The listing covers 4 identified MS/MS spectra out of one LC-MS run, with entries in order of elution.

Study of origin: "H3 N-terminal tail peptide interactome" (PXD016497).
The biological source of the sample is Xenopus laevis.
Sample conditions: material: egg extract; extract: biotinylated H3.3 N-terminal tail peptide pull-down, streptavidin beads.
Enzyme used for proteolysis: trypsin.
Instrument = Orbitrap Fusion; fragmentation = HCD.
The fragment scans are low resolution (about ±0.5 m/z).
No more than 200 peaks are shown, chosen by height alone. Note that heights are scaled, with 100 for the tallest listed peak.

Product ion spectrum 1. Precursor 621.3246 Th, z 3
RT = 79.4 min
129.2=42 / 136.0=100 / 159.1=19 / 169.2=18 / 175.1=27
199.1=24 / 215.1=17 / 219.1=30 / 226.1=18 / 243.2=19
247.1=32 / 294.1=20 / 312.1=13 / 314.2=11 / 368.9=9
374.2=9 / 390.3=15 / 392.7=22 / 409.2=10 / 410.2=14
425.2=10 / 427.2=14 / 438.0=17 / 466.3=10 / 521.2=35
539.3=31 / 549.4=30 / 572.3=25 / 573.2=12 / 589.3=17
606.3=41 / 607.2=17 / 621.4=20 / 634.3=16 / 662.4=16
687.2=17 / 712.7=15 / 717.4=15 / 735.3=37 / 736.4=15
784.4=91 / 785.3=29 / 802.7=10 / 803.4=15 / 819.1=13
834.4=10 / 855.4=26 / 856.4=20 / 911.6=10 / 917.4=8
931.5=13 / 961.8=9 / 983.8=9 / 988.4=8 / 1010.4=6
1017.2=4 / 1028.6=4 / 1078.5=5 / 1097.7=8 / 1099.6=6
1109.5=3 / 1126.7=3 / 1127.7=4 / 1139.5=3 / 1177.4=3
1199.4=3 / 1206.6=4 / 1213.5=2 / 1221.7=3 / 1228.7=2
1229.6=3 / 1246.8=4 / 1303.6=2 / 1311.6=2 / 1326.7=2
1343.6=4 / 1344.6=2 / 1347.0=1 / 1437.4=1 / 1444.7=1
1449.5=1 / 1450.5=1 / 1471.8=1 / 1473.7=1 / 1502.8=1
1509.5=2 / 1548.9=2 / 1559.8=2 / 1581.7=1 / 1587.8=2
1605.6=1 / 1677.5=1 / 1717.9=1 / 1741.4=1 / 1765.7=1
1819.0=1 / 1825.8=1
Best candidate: [-17.0265]-QYYTLLNKAPDFLHR, 99%
Share of listed intensity explained: 51%
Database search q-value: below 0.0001
Neutral mass: 1860.952 Da
Stretches of unproven order: Q1-Y2, N7-K8
Fragment assignments:
  136.0 Y immonium
  175.1 y1
  247.1 a2
  294.1 y2-18
  312.1 y2
  392.7 y6^2
  410.2 a3
  425.2 y3
  438.0 b3
  521.2 b4-18
  539.3 b4
  549.4 y9^2
  572.3 y4
  573.2 y4 iso1
  606.3 y10^2
  634.3 b5-18
  662.4 y11^2
  687.2 y5
  784.4 y6
  785.3 y6 iso1
  855.4 y7
  1078.5 b9
  1097.7 y9
  1587.8 y13

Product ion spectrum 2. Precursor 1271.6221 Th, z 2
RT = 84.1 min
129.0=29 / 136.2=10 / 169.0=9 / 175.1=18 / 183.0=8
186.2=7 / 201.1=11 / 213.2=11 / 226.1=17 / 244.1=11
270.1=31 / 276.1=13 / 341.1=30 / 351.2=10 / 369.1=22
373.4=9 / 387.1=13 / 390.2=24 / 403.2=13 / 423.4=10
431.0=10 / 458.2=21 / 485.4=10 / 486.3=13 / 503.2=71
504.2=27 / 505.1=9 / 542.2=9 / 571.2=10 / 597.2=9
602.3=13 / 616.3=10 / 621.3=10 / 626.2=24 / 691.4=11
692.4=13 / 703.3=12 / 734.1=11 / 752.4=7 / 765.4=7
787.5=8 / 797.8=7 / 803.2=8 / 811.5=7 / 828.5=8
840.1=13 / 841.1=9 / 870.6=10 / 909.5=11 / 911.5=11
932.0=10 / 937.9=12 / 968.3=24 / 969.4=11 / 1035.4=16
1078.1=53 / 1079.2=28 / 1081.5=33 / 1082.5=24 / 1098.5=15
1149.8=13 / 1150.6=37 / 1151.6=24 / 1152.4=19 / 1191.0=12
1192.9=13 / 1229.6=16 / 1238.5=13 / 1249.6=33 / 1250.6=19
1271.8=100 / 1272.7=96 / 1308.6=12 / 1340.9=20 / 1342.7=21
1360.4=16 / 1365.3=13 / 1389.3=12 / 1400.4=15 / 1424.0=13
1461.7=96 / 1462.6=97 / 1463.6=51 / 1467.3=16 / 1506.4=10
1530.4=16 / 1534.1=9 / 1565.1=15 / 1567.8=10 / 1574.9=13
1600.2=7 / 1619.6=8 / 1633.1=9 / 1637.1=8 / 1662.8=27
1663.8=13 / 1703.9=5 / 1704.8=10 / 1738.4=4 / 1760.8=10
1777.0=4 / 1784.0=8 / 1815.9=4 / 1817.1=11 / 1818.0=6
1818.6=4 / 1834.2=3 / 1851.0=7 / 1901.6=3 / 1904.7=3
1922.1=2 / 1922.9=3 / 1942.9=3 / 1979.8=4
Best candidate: VDKDYAFEIPDVPASSEYLEVR, 90%
Share of listed intensity explained: 26%
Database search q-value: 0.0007
Neutral mass: 2541.230 Da
Stretches of unproven order: V1-D4, P10-D11, P13-L19, E20-V21
Fragment assignments:
  136.2 Y immonium
  175.1 y1
  403.2 y3
  458.2 b4
  621.3 b5
  692.4 b6
  811.5 a7
  968.3 b8
  969.4 b8 iso1
  1081.5 b9
  1082.5 b9 iso1
  1150.6 y10
  1151.6 y10 iso1
  1249.6 y11
  1250.6 y11 iso1
  1461.7 y13
  1462.6 y13 iso1
  1574.9 y14
  1703.9 y15
  1851.0 y16

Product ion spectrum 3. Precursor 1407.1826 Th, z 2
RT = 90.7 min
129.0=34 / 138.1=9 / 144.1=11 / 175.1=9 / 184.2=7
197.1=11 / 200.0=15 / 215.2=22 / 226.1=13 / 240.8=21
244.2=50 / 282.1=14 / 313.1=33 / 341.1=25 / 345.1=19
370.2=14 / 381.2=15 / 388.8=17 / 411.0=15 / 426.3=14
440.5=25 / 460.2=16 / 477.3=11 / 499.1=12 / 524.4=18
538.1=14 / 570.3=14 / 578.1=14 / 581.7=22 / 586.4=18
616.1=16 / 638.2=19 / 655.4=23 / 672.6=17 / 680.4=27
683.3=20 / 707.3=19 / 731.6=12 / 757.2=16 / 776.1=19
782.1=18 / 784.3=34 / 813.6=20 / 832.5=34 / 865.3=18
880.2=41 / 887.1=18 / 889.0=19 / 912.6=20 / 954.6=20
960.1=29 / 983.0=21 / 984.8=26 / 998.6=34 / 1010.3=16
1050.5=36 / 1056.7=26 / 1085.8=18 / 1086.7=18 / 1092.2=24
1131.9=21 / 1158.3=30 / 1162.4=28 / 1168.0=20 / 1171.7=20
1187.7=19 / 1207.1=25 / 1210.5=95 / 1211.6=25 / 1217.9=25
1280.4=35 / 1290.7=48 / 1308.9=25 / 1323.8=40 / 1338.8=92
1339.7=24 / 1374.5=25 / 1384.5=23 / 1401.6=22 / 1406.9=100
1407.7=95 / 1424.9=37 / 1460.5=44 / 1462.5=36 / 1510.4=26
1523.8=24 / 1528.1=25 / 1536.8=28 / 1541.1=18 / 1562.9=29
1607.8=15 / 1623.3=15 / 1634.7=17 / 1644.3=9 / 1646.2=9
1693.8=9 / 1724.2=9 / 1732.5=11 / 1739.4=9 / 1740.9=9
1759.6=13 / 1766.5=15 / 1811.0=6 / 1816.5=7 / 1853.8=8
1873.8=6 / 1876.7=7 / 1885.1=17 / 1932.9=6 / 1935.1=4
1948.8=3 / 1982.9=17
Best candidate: GIKQEEFESIEEALPDTDVLYMTR, 90%
Share of listed intensity explained: 15%
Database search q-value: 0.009
Neutral mass: 2812.351 Da
Stretches of unproven order: G1-F7, E8-E11, E12-A13, P15-D16, T17-V19, Y21-T23
Fragment assignments:
  175.1 y1
  282.1 b3-17
  570.3 y4
  683.3 y5
  832.5 b7
  998.6 y8
  1210.5 y10
  1211.6 y10 iso1
  1290.7 b11
  1323.8 y11
  1401.6 b12-18
  1523.8 y13

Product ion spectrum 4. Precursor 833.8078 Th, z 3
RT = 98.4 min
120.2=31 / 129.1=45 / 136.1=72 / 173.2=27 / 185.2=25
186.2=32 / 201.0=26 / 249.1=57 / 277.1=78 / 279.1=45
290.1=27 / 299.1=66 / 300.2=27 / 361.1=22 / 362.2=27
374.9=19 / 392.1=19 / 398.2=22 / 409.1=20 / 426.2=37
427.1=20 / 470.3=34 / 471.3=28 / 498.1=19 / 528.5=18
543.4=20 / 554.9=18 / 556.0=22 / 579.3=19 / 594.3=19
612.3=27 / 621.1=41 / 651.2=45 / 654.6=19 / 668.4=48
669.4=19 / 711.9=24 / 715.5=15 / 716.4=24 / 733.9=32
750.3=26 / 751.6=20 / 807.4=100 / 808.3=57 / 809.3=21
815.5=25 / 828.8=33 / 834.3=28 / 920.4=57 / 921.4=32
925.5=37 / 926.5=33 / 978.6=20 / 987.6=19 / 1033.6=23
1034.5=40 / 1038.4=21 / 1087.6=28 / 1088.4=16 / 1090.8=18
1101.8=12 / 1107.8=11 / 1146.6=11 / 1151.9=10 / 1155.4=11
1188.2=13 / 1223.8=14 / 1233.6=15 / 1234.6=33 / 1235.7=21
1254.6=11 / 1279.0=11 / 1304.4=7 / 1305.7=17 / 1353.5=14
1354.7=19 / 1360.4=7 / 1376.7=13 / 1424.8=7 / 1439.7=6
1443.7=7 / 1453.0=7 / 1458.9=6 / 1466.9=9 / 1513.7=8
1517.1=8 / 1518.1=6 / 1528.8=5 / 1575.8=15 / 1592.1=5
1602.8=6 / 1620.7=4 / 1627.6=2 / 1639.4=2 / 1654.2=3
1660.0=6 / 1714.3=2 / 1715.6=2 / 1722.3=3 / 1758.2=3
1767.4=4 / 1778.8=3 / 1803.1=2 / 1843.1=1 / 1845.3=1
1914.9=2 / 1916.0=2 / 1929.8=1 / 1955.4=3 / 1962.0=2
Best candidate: NAIVQASKLPMSIIIIGVGNADFK, 99%
Share of listed intensity explained: 41%
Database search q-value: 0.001
Neutral mass: 2498.402 Da
Stretches of unproven order: N1-A2, A6-L9, P10-S12, N20-A21, D22-K24
Fragment assignments:
  120.2 F immonium
  129.1 y1-18
  186.2 b2
  277.1 y2-17
  299.1 b3
  392.1 y3-17
  398.2 b4
  409.1 y3
  579.3 b6-18
  594.3 y5
  612.3 b12-17^2 or b12-18^2
  621.1 b12^2
  651.2 y6
  668.4 b13-18^2
  733.9 b14^2
  750.3 y7
  807.4 y8
  808.3 y8 iso1
  920.4 y9
  921.4 y9 iso1
  925.5 b9
  978.6 y19-18^2
  987.6 y19^2
  1033.6 y10
  1146.6 y11
  1466.9 b14